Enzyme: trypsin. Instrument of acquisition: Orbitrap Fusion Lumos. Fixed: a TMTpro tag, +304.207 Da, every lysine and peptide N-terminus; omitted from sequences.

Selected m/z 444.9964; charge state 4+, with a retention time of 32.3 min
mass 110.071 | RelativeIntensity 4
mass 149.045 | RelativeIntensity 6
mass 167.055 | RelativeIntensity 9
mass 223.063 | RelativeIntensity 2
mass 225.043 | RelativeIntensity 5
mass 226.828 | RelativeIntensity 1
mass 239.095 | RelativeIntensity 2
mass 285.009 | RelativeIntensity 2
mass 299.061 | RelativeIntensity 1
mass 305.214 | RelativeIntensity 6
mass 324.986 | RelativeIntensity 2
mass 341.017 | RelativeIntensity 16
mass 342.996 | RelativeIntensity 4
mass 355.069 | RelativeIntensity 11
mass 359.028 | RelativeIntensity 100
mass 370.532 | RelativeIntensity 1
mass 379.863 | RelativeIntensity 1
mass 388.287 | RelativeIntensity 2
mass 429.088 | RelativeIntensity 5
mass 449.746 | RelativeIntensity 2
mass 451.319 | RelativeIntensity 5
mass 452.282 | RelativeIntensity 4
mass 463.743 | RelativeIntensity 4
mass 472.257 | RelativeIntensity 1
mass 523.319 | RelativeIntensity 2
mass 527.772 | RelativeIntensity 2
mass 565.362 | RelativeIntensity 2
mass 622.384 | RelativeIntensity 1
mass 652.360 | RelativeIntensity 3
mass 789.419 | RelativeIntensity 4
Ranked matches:
* FAEHHQTGNK: 90%
Modifications: only the fixed ones
Calculated mass: 1775.9564 Da
Bond coverage: 9 of 9
Residues the ladder does not order: none
Interpreted peaks: 305.214 whole tag; 451.319 y1; 789.419 b4; 110.071 H immonium; 452.282 b1; 463.743 b5(2+); 652.360 b3; 523.319 b2; 527.772 b6(2+); 565.362 y2; 622.384 y3